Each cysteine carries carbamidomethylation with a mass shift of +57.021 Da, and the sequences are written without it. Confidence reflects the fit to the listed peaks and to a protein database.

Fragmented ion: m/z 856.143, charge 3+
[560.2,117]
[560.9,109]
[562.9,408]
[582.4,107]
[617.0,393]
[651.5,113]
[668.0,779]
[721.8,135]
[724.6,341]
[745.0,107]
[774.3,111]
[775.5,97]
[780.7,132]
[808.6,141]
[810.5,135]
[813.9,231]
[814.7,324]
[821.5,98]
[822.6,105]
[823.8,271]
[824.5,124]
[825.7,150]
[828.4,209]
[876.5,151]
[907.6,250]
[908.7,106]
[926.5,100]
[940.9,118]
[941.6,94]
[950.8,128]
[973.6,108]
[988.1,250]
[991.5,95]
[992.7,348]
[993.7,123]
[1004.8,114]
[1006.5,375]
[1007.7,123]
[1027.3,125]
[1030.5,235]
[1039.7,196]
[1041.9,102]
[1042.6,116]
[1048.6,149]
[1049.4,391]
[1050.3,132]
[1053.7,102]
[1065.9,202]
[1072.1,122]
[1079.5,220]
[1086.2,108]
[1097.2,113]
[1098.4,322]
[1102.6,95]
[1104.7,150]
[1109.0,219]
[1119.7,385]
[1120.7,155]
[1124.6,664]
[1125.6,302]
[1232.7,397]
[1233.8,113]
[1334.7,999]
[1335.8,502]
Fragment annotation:
926.5 → y8
1124.6 → y10
562.9 → y10²⁺
1334.7 → y12
668.0 → y12²⁺
724.6 → y13²⁺
582.4 → b5
907.6 → b8
1006.5 → b9
1119.7 → b10
1232.7 → b11
617.0 → b11²⁺
651.5 → a6
908.7 → b8 isotope
1007.7 → b9 isotope
1120.7 → b10 isotope
1125.6 → y10 isotope
1233.8 → b11 isotope
1335.8 → y12 isotope
Rank 1: DLKPQPDIVLLPLPTAYELDSTK
Certainty: highly likely, 90%
Modifications: none
Intensity explained: 48%
Backbone bonds with an ion: 7 of 22
Precursor neutral mass: 2565.407 Da
Residues the ladder does not order: D1-Q5, P6-I8, P12-L13, P14-T15, A16-K23

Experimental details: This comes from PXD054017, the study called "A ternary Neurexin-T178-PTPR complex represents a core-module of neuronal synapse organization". The study covers Mus musculus and Rattus norvegicus. The proteins underwent trypsin digestion. The method of fragmentation was CID. Low-resolution MS/MS; allow 0.5 m/z on fragment masses.